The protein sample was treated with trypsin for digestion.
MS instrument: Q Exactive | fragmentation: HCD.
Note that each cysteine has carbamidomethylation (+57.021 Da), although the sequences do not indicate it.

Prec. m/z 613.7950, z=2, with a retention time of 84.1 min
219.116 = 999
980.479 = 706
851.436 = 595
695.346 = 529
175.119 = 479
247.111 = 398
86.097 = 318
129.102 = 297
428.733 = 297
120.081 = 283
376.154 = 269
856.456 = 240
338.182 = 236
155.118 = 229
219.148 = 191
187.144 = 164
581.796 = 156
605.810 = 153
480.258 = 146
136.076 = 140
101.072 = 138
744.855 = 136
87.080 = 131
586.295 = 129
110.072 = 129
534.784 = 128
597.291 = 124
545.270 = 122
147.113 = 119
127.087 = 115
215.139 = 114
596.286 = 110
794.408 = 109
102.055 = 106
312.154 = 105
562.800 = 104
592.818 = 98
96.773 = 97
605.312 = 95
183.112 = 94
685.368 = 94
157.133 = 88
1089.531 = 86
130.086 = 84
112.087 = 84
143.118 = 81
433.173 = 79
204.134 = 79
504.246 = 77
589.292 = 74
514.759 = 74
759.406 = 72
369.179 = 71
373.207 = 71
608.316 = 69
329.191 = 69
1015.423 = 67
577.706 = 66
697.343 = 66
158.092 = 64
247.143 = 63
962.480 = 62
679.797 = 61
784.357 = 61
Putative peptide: M[+15.9949]VEGVSQGFTR (99%)
Elemental formula: C51H83N15O18S; Calculated monoisotopic mass: 1225.5761 Da; Intensity explained: 50%; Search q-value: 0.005; Precursor neutral mass: 1225.575 Da; Order not fixed by the main ion series: M1-V2, G8-T10
Matched peaks:
| m/z | ion |
|---|---|
| 219.116 | a_2 |
| 980.479 | y_9 |
| 851.436 | y_8 |
| 695.346 | y_6 |
| 175.119 | y_1 |
| 247.111 | b_2 |
| 120.081 | immonium F |
| 376.154 | b_3 |
| 581.796 | prec-CH4SO++ |
| 480.258 | y_4 |
| 101.072 | immonium Q |
| 794.408 | y_7 |
| 102.055 | immonium E |
| 312.154 | b_3-CH4SO |
| 183.112 | b_2-CH4SO |
| 112.087 | immonium R-NH3 |
| 433.173 | b_4 |
| 369.179 | b_4-CH4SO |
| 608.316 | y_5 |
| 158.092 | y_1-NH3 |